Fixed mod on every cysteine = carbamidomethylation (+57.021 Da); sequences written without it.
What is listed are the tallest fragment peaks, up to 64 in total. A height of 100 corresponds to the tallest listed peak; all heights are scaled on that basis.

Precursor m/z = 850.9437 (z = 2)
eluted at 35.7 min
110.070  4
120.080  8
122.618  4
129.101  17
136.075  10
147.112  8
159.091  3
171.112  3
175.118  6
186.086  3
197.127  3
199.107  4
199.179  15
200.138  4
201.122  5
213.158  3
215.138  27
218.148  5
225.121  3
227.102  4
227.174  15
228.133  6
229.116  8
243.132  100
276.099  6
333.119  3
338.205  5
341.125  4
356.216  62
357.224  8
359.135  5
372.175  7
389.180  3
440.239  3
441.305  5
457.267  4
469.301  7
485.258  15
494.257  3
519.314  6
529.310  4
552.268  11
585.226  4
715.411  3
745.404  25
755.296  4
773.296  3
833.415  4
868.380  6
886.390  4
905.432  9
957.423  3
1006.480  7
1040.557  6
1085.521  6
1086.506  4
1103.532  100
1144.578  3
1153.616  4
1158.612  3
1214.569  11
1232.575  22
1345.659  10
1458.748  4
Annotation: {"147.112": "y1", "218.148": "y2", "519.314": "y5", "745.404": "y7", "905.432": "y8", "1006.480": "y9", "1103.532": "y10", "552.268": "y10^2", "1232.575": "y11", "1345.659": "y12", "1458.748": "y13", "243.132": "b2", "356.216": "b3", "469.301": "b4", "129.101": "y1-18", "200.138": "y2-18", "201.122": "y2-17", "1085.521": "y10-18", "1086.506": "y10-17", "1214.569": "y11-18", "225.121": "b2-18", "338.205": "b3-18", "215.138": "a2", "441.305": "a4", "171.112": "int PT-28", "199.107": "int PT", "199.179": "int LL-28", "227.102": "int EP", "227.174": "int LL", "341.125": "int PTC-18", "359.135": "int PTC", "485.258": "int ELLE", "585.226": "int PTCPE"}
First choice: IELLEPTCPESTIAK - 99%
Mods: only the fixed ones
Calculated monoisotopic mass: 1699.8702 Da
Mass error: +1.5 ppm
Explained intensity: 78%
Bonds covered: 10 of 14
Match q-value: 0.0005

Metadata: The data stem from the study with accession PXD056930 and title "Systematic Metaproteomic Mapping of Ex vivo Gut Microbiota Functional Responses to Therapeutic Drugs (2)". Sample conditions: organism: human gut metagenome; material: feces (ex vivo cultured gut microbiota). For digestion, trypsin was used. Instrument: Orbitrap Exploris 480 (fragmentation by HCD).